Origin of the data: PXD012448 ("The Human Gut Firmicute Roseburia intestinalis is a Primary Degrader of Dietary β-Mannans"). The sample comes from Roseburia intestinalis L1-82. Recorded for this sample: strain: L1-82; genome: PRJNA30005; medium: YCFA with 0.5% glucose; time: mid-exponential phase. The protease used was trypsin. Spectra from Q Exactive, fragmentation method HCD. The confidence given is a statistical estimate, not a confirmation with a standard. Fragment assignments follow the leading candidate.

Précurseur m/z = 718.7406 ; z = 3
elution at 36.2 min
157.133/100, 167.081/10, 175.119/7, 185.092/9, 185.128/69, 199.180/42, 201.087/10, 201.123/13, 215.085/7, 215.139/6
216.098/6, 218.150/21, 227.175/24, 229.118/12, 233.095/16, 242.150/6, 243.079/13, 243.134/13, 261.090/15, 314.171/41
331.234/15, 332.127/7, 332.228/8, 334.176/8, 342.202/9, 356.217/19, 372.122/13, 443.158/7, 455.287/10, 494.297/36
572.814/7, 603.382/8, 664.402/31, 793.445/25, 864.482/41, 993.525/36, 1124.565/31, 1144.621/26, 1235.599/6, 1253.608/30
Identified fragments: y2 +K(+57.02)K (332.228); y5 +SAI (603.382); y10 (1144.621); y10++ (572.814); b2 +LI (227.175); b3 +E (356.217); b4 +V (455.287); a2 (199.180)
Putative peptide: LIEVIAGVNTPDETVSAIK(+57.02)K (prob. 0.35)